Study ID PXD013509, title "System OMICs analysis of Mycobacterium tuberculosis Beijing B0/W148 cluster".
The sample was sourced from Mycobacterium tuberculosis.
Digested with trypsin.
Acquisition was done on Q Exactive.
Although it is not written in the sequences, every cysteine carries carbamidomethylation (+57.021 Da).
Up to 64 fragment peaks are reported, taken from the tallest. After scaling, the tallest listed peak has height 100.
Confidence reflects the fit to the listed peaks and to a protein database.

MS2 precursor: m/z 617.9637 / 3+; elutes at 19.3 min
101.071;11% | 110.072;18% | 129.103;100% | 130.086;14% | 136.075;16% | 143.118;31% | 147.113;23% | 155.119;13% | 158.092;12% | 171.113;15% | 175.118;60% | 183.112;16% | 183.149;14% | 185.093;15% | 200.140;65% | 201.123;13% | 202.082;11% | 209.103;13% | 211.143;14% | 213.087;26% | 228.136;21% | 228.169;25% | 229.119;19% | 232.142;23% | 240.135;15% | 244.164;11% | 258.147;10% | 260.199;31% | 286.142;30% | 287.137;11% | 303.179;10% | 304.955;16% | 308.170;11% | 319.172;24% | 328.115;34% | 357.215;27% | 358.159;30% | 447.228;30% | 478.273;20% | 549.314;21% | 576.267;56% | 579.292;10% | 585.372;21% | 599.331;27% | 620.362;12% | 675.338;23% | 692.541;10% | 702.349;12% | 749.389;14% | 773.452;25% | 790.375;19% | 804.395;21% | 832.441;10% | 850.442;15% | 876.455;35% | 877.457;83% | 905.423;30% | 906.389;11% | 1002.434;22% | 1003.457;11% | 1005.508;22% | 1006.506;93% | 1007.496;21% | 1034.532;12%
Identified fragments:
ion	m/z
y1+	175.118
y5+	576.267
int. PDD	328.115
a2+	143.118
y4+	447.228
y3+	319.172
y6+	675.338
y9+	1002.434
b6+	549.314
b5+	478.273
y7+	790.375
immonium H	110.072
b2+	171.113
b9+	850.442
b8+	749.389
b7+	620.362
y1-NH3+	158.092
immonium Q	101.071
int. AVH	308.170
b9-H2O+	832.441
What it could be: {"AVAVHAAETPDDVEQGSR": "99%"}
Monoisotopic mass: 1850.8759 Da | Precursor error: -3.6 ppm | Intensity explained: 30% | Bond coverage: 12 of 17 | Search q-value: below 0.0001 | Protein match: Universal stress protein Rv3134c (Rv3134c, P9WFD3) | Precursor neutral mass: 1850.869 Da